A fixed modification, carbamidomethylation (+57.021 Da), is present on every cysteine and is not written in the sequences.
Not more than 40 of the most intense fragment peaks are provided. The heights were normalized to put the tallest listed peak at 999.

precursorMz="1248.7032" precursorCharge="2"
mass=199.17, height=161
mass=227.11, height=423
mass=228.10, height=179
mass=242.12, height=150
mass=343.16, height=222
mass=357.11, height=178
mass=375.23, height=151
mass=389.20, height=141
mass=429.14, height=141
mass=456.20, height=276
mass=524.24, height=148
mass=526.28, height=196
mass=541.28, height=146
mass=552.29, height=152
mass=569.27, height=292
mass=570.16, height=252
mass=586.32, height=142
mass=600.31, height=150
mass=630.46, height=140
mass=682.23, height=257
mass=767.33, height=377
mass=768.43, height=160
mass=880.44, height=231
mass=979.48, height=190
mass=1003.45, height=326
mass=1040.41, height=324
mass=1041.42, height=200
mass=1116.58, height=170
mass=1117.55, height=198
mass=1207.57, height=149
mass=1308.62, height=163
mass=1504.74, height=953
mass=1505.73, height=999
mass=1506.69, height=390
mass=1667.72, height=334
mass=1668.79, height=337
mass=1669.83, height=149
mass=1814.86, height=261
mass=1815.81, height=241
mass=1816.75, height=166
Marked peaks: {"y2 +SK[Label:13C(6)15N(2)]": 242.12, "y3 +F": 389.20, "y5 +QI": 630.46, "y6 +H": 767.33, "y7 +L": 880.44, "y8 +V": 979.48, "y10 +LD": 1207.57, "y11 +T": 1308.62, "y13 +PV": 1504.74, "y14 +Y": 1667.72, "y15 +F": 1814.86, "b2 +II": 227.11, "b5 +VEN": 569.27, "b6 +L": 682.23, "b5-NH3": 552.29, "a2": 199.17, "a5": 541.28, "y6+i": 768.43, "y13+i": 1505.73, "y14+i": 1668.79, "y15+i": 1815.81}
Peptide call: IIVENLFYPVTLDVLHQIFSK[Label:13C(6)15N(2)]
Estimated probability: 0.99
Protein match: Polypyrimidine tract-binding protein 1 (PTBP1, P26599); Taxon: Homo sapiens; Residues whose order the peaks leave open: V3-N5, P9-V10, L12-D13, Q17-I18, S20-K21

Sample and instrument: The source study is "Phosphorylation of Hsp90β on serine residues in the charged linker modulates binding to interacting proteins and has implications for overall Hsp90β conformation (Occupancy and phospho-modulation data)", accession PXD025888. In terms of species, the sample is from Homo sapiens. Source instrument: Orbitrap Fusion. Fragments were measured at unit resolution, so match them within 0.5 m/z.